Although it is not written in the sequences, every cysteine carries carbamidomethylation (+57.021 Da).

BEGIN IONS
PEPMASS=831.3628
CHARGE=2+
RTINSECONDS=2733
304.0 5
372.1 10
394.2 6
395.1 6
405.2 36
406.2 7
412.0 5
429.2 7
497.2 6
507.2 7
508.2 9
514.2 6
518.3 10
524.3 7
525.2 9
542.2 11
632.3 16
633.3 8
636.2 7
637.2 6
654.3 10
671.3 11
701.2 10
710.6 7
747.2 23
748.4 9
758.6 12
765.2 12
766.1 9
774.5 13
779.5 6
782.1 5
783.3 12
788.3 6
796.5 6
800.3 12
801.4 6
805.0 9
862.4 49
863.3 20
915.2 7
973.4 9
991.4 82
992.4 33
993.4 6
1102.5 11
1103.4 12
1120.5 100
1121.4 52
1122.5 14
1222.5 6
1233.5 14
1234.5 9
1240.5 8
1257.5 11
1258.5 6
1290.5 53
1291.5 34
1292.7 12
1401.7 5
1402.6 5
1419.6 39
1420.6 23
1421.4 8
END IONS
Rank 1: NQEGLEEDDNITER
Probability correct: 0.99
Alternatives: -
PTMs: none
Calculated mass: 1660.7176 Da
Mass error: -4.0 ppm
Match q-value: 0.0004
Neutral mass: 1660.711 Da
Peptide ends: one end was not made by the enzyme
Stretches of unproven order: E13-R14
Identified fragments: 304.0 (y2); 372.1 (b3); 405.2 (y3); 406.2 (y3 13C); 412.0 (b4-NH3); 429.2 (b4); 514.2 (a5); 518.3 (y4); 524.3 (b5-H2O); 525.2 (b5-NH3); 542.2 (b5); 632.3 (y5); 633.3 (y5 13C); 654.3 (b6-NH3); 671.3 (b6); 701.2 (y12-H2O^2); 747.2 (y6); 748.4 (y6 13C); 774.5 (y13^2); 783.3 (b7-NH3); 800.3 (b7); 801.4 (b7 13C); 862.4 (y7); 863.3 (y7 13C); 915.2 (b8); 973.4 (y8-H2O); 991.4 (y8); 992.4 (y8 13C); 1102.5 (y9-H2O); 1103.4 (y9-NH3); 1120.5 (y9); 1121.4 (y9 13C); 1233.5 (y10); 1234.5 (y10 13C); 1257.5 (b11); 1258.5 (b11 13C); 1290.5 (y11); 1291.5 (y11 13C); 1419.6 (y12); 1420.6 (y12 13C)

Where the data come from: Species listed for the study: Mesomycoplasma hyopneumoniae 232 and Mycoplasma feriruminatoris. Digestion was done with trypsin. The spectra come from LTQ Orbitrap Velos, and fragmentation was by CID. Fragments were measured at unit resolution, so match them within 0.5 m/z.